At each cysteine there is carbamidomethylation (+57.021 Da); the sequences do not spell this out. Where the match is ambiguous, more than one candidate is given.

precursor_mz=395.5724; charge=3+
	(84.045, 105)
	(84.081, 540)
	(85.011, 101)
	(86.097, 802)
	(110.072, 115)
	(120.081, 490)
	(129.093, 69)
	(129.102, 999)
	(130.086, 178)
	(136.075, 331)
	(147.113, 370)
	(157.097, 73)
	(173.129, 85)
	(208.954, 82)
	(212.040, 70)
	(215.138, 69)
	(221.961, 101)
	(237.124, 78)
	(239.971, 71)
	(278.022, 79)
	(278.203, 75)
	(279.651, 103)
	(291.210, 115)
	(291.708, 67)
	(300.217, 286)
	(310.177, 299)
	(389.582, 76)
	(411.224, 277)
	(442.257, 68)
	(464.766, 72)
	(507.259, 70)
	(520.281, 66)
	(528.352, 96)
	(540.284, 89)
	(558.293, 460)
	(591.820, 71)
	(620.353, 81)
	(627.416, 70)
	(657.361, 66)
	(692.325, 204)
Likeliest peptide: GKKITVFTYK (confidence 99%)
Modified residues: none
Monoisotopic mass: 1183.6965 Da
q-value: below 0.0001
Protein match: Large ribosomal subunit protein bL21 (rplU, Q93EP0)
Order not fixed by the main ion series: G1-T5
Assigned peaks:
	(84.045, 105) <unknown>
	(84.081, 540) <Imm-K-NH3>
	(85.011, 101) <unknown>
	(86.097, 802) <Imm-L/I>
	(110.072, 115) <unknown>
	(120.081, 490) <Imm-F>
	(129.093, 69) <unknown>
	(129.102, 999) <y1-H2O>
	(130.086, 178) <y1-NH3>
	(136.075, 331) <Imm-Y>
	(147.113, 370) <y1>
	(157.097, 73) <unknown>
	(173.129, 85) <unknown>
	(208.954, 82) <unknown>
	(212.040, 70) <unknown>
	(215.138, 69) <internal IT>
	(221.961, 101) <unknown>
	(237.124, 78) <unknown>
	(239.971, 71) <unknown>
	(278.022, 79) <unknown>
	(278.203, 75) <unknown>
	(279.651, 103) <y4++>
	(291.210, 115) <unknown>
	(291.708, 67) <unknown>
	(300.217, 286) <unknown>
	(310.177, 299) <y2>
	(389.582, 76) <unknown>
	(411.224, 277) <y3>
	(442.257, 68) <unknown>
	(464.766, 72) <unknown>
	(507.259, 70) <unknown>
	(520.281, 66) <unknown>
	(528.352, 96) <b5>
	(540.284, 89) <y4-H2O>
	(558.293, 460) <y4>
	(591.820, 71) <unknown>
	(620.353, 81) <unknown>
	(627.416, 70) <b6>
	(657.361, 66) <y5>
	(692.325, 204) <unknown>

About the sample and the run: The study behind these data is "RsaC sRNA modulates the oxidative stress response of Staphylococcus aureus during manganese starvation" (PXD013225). The sample was sourced from Staphylococcus aureus. Protein cleavage by trypsin.